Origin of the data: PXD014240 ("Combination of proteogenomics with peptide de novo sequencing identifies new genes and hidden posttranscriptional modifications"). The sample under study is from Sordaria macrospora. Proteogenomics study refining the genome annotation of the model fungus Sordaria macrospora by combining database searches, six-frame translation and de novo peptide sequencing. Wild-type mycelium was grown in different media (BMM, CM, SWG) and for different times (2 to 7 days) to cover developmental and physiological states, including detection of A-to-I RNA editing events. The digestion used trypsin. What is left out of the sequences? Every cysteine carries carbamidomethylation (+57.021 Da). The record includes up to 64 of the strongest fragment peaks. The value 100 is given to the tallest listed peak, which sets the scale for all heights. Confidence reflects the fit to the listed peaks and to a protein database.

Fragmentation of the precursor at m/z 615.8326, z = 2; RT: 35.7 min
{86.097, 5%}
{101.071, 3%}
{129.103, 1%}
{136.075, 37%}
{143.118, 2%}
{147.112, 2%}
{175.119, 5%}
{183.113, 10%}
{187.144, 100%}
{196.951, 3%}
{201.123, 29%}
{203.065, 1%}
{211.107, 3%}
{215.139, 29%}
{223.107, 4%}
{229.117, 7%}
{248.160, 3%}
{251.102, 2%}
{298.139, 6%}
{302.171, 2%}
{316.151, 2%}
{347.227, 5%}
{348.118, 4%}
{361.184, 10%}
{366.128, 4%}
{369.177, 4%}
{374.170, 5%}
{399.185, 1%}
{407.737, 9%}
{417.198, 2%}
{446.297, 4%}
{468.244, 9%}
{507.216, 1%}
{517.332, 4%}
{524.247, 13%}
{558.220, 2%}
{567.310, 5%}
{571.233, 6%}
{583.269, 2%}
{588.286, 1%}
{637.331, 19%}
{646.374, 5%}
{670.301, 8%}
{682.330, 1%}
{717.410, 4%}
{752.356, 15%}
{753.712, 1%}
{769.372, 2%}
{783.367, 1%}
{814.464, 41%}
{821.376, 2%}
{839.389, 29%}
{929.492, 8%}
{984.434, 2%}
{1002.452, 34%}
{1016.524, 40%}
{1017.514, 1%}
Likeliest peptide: TLSDPAEAVVTK
Reliability: 0.99
Alternatives: n/a
Mods: none; Molecular formula: C53H91N13O20; Calculated mass: 1229.6503 Da; Share of listed intensity explained: 59%; Backbone bonds with an ion: 10 of 11; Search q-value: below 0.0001; Organism: Sordaria macrospora; Stretches of unproven order: T1-L2
Peak annotations: 147.112 = y1; 248.160 = y2; 347.227 = y3; 446.297 = y4; 517.332 = y5; 646.374 = y6; 717.410 = y7; 814.464 = y8; 407.737 = y8(2+); 929.492 = y9; 1016.524 = y10; 215.139 = b2; 302.171 = b3; 417.198 = b4; 129.103 = y1-18; 399.185 = b4-18; 187.144 = a2; 183.113 = internal LS-18; 201.123 = internal LS; 203.065 = internal SD; 298.139 = internal PAE; 316.151 = internal LSD; 369.177 = internal PAEA; 468.244 = internal PAEAV; 567.310 = internal PAEAVV; 86.097 = imm(L/I)
Looks chimeric with: EVYSDLYGER, 2+, precursor 615.79. Ions: 175.119 = y1; 229.117 = b2; 361.184 = y3; 524.247 = y4; 637.331 = y5; 752.356 = y6; 839.389 = y7; 1002.452 = y8